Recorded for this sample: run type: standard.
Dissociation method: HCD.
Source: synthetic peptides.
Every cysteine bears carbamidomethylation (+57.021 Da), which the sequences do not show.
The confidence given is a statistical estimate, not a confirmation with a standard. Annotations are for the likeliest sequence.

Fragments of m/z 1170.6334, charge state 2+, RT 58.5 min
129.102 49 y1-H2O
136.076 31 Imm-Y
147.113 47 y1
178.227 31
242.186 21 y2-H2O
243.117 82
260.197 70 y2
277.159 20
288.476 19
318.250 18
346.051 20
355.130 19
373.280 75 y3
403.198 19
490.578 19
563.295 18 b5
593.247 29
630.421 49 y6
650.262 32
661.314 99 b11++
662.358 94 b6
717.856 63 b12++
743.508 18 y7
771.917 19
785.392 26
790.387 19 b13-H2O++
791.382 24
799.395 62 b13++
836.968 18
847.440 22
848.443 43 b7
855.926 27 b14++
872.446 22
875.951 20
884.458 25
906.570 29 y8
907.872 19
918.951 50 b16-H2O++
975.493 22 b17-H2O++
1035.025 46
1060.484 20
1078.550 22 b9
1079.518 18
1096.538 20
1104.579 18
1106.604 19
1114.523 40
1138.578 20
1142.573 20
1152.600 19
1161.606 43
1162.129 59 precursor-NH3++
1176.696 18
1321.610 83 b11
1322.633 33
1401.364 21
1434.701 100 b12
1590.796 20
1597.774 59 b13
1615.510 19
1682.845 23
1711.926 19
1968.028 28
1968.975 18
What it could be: {"RSTFAVWTENEIYLGSILLK": "confident"}
Modifications: none; Molecular formula: C109H170N26O31; Precursor mass error: -0.1 ppm; Observed mass: 2339.252 Da; Stretches of unproven order: R1-A5, T8-E9, N10-E11, G15-I17